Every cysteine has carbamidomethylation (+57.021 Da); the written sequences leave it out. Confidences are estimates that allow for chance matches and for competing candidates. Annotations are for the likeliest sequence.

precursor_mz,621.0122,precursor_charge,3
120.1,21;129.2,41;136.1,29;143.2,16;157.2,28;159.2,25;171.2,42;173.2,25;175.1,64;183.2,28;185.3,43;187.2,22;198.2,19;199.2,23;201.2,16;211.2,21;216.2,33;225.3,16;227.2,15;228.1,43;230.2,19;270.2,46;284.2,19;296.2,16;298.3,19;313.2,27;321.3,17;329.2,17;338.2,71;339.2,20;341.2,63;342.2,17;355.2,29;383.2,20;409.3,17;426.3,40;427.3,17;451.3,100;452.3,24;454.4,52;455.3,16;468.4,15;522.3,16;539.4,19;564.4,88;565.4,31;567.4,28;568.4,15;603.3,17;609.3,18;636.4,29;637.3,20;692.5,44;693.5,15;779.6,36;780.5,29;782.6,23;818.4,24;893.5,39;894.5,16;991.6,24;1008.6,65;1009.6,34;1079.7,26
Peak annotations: imm Y = 136.1 | a2 = 143.2 | y1-H2O = 157.2 | b2 = 171.2 | y1 = 175.1 | b3 = 270.2 | a4 = 313.2 | y2 = 338.2 | b4 = 341.2 | y3 = 451.3 | y3 isotope = 452.3 | b5 = 454.4 | b5 isotope = 455.3 | y4 = 564.4 | y4 isotope = 565.4 | b6 = 567.4 | y5 = 692.5 | y5 isotope = 693.5 | y6 = 779.6 | b8 = 782.6 | y7 = 893.5 | y7 isotope = 894.5 | y8 = 1008.6 | y8 isotope = 1009.6 | y9 = 1079.7
Candidates, best first: {"LGVALINTADNSQILYR": "99%"}
Modified residues: none
Molecular formula: C82H137N23O26
Matched intensity: 54%
Protein match: Beta-lactamase (blaCTX-M-15, A0A348AW30)
Location: 48-64
Residues the ladder does not order: L1-G2, N7-T8

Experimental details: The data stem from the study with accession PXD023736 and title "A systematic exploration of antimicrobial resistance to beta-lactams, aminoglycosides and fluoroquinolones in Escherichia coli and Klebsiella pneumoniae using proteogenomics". Species: Escherichia coli. Experimental condition: material: cell pellet; medium: Mueller-Hinton II broth; time: overnight culture. Protein digestion was performed with trypsin. Precursors were fragmented using HCD; instrument: Orbitrap Fusion Lumos. Expect fragment mass errors of up to 0.5 m/z.